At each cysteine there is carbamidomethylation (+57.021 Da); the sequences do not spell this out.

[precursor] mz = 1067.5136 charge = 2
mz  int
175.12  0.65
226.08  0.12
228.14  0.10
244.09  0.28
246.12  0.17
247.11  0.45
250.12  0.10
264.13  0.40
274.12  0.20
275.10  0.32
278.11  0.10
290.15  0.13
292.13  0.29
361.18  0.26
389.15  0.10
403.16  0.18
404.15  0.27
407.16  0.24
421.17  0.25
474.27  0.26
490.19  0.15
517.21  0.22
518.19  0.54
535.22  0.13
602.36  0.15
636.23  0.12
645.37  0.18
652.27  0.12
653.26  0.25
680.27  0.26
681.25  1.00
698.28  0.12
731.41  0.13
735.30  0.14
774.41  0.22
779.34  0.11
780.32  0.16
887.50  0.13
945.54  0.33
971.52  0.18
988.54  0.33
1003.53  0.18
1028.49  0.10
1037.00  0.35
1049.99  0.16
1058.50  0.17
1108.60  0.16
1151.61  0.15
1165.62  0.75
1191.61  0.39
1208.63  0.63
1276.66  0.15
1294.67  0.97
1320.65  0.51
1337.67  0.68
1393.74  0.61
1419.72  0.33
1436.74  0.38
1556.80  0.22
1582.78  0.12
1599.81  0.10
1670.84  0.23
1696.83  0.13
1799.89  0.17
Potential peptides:
1) QYENYVEGYTIEK(+43.01)LADR (90%)
Elemental formula: C94H140N24O33 | Calculated monoisotopic mass: 2133.0015 Da | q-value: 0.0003 | Observed mass: 2133.013 Da
Ions assigned:
681.25,b(5)-NH3+
1337.67,y(11)+
175.12,y(1)+
1208.63,y(10)+
518.19,b(4)-NH3+
1320.65,y(11)-NH3+
264.13,a(2)+
1191.61,y(10)-NH3+
1436.74,y(12)+
1419.72,y(12)-NH3+
988.54,y(8)+
275.10,b(2)-NH3+
292.13,b(2)+
244.09,int. EN
404.15,b(3)-NH3+
361.18,y(3)+
680.27,b(5)-H2O+
474.27,y(4)+
421.17,b(3)+
407.16,int. YEN
517.21,b(4)-H2O+
774.41,y(6)+
274.12,b(2)-H2O+
403.16,b(3)-H2O+
645.37,y(5)+
971.52,y(8)-NH3+
1058.50,p-H2O++
780.32,b(6)-NH3+
1151.61,y(9)+
887.50,y(7)+
290.15,y(2)+
1696.83,y(14)-NH3+
535.22,b(4)+
698.28,b(5)+
226.08,int. EN-H2O
1582.78,y(13)-NH3+
779.34,b(6)-H2O+
389.15,int. YEN-H2O
250.12,int. NY-CO
1599.81,y(13)+
278.11,int. NY

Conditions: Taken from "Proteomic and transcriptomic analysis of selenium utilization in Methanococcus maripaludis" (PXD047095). The sample was prepared from Methanococcus maripaludis. Sample conditions: strain: JJ (DSM 2067); genome: CP026606; material: cells; medium: McSe medium. Enzyme: trypsin. Instrument used: Q Exactive. Fragmentation used: HCD.